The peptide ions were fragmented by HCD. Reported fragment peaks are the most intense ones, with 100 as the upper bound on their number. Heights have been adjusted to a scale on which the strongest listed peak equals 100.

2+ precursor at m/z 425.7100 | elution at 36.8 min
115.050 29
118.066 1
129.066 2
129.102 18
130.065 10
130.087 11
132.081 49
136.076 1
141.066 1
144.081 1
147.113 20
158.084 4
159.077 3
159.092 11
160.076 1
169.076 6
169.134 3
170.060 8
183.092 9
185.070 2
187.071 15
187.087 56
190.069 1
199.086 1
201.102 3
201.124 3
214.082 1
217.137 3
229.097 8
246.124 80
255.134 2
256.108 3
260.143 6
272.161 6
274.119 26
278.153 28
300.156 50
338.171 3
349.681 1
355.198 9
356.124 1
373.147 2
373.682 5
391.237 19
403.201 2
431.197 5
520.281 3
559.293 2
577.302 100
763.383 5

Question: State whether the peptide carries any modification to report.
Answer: The answer is no.

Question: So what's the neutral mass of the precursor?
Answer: Take the m/z, subtract 1.00728, multiply what remains by 2, and you get 849.405 Da.

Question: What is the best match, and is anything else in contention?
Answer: SWGELMK
Confidence: 99%
Alternative assignments: none close

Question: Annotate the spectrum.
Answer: 147.113 is y1 +K | 278.153 is y2 +M | 391.237 is y3 +L | 520.281 is y4 +E | 577.302 is y5 +G | 763.383 is y6 +W | 274.119 is b2 +SW | 129.102 is y1-H2O | 130.087 is y1-NH3 | 260.143 is y2-H2O | 559.293 is y5-H2O | 373.682 is y6-NH3++ | 256.108 is b2-H2O | 246.124 is a2 | 159.077 is int. GE-CO | 187.071 is int. GE | 300.156 is int. GEL | 431.197 is int. GELM | 159.092 is immonium W